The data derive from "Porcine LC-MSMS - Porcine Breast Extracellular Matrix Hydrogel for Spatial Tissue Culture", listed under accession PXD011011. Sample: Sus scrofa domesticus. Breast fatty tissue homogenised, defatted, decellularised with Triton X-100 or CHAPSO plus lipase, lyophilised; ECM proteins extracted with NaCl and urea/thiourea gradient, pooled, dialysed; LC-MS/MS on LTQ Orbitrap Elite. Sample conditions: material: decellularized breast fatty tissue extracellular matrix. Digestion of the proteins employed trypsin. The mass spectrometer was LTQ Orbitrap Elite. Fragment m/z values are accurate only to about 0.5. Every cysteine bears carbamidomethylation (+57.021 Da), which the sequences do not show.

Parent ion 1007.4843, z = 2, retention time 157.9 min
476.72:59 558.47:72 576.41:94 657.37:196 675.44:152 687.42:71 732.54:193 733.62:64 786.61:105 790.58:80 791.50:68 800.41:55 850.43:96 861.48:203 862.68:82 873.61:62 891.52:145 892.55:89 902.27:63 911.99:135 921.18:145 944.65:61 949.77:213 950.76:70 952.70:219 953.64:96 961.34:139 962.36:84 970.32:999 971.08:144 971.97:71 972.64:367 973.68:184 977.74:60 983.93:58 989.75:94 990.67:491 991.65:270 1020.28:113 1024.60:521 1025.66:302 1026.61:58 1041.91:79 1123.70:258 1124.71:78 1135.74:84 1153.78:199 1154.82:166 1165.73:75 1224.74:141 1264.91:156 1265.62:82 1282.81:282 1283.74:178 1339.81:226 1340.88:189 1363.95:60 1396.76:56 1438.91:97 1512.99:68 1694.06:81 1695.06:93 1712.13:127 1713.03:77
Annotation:
ion	m/z
y8	732.54
y9	861.48
y10	1024.60
y11	1123.70
y12	1224.74
y14	1438.91
b5	576.41
b7	790.58
b8	891.52
b9	990.67
b10	1153.78
b11	1282.81
b13	1396.76
b5-H2O	558.47
b8-H2O	873.61
b9-H2O	972.64
b10-H2O	1135.74
y7-H2O or b6-H2O	657.37
y7 or b6	675.44
b12 or y13	1339.81
y8 iso1	733.62
b8 iso1	892.55
b9-H2O iso1	973.68
b9 iso1	991.65
y10 iso1	1025.66
y11 iso1	1124.71
b10 iso1	1154.82
b11 iso1	1283.74
Possible sequences: {"FVSEIVDTVYEGGDSIQVG": "firm"}
Intensity explained: 54%; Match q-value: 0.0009; Precursor neutral mass: 2012.954 Da; Residues whose order the peaks leave open: F1-I5, V6-D7, D14-G19